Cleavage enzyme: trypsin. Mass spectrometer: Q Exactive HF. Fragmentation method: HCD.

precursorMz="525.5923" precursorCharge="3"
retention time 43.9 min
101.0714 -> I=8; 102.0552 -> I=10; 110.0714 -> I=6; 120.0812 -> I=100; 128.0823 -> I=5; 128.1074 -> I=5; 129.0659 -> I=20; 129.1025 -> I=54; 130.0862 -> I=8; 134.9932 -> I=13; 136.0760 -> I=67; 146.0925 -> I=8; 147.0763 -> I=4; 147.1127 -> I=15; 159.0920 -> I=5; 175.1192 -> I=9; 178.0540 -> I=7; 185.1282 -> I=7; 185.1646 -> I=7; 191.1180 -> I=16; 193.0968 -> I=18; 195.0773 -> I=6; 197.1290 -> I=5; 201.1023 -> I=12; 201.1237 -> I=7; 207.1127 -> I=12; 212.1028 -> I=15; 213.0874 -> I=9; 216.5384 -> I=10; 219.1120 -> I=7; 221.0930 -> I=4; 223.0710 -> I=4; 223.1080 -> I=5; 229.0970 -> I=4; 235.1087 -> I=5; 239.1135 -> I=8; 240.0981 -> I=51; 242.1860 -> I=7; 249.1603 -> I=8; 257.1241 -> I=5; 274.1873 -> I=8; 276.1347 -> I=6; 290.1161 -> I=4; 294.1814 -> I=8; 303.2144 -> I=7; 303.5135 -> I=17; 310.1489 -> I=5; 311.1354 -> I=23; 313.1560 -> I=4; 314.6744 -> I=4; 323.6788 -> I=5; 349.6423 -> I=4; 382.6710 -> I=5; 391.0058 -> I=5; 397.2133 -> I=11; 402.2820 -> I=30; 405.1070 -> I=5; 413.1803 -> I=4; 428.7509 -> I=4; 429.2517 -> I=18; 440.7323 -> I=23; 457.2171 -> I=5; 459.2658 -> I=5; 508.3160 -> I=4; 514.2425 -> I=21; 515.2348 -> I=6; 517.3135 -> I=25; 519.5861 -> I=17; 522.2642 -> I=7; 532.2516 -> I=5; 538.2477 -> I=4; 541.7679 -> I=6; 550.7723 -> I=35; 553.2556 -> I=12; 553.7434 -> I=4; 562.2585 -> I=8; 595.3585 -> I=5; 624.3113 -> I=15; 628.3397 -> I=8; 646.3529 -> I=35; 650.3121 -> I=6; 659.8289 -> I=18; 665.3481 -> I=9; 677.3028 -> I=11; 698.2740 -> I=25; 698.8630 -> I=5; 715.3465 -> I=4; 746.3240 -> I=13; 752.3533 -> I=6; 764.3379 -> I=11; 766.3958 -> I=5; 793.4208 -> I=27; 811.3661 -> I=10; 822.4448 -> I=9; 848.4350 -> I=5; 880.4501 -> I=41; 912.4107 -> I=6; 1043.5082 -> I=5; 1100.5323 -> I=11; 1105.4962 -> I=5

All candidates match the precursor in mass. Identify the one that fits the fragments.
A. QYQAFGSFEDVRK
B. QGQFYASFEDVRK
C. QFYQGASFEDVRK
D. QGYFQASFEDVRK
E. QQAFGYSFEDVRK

E fits best.

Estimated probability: 99%
Explained peaks:
147.1127  y1
303.2144  y2
402.2820  y3
517.3135  y4
646.3529  y5
323.6788  y5++
793.4208  y6
397.2133  y6++
880.4501  y7
440.7323  y7++
1043.5082  y8
522.2642  y8++
1100.5323  y9
550.7723  y9++
624.3113  y10++
659.8289  y11++
257.1241  b2
532.2516  b5
129.1025  y1-H2O
130.0862  y1-NH3
628.3397  y5-H2O
314.6744  y5-H2O++
541.7679  y9-H2O++
715.3465  y12-NH3++
239.1135  b2-H2O
240.0981  b2-NH3
310.1489  b3-H2O
311.1354  b3-NH3
457.2171  b4-H2O
514.2425  b5-H2O
677.3028  b6-H2O
764.3379  b7-H2O
101.0714  a1
519.5861  prec-H2O+++
191.1180  AF-CO internal
193.0968  GY-CO internal
207.1127  SF-CO internal
219.1120  AF internal
221.0930  GY internal
235.1087  SF internal
276.1347  AFG internal
102.0552  imm. E
120.0812  imm. F
136.0760  imm. Y